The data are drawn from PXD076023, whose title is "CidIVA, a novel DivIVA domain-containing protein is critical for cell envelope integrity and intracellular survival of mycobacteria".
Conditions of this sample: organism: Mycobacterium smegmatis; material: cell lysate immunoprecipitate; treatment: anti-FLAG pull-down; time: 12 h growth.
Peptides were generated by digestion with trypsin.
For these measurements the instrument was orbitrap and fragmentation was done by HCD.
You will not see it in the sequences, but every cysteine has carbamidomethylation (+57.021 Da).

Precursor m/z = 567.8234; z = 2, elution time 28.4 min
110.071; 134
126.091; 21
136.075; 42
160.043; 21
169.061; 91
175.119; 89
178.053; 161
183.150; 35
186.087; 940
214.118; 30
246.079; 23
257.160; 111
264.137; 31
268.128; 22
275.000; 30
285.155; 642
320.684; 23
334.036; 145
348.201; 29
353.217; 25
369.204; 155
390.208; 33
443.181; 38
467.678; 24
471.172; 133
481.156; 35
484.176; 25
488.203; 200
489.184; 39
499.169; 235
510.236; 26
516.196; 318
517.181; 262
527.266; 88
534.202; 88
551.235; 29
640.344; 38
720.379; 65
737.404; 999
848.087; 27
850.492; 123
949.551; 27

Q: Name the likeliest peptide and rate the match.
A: ANVIPLHTNR
Confidence: 0.99
Competing matches: none close

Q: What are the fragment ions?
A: 175.12 y1, 390.21 y3, 527.27 y4, 640.34 y5, 320.68 y5^2, 737.40 y6, 369.20 y6^2, 850.49 y7, 949.55 y8, 186.09 b2, 285.16 b3, 510.24 y4-NH3, 720.38 y6-NH3, 169.06 b2-NH3, 268.13 b3-NH3, 257.16 a3, 214.12 internal NV, 348.20 internal PLH, 110.07 immonium H

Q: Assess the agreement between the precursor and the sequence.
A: The mass error is +1.5 ppm, as the calculated m/z is 567.8225.

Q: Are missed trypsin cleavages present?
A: None present.

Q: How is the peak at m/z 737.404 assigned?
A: m/z 737.404 is y6: the last 6 residues (PLHTNR), charge 1+.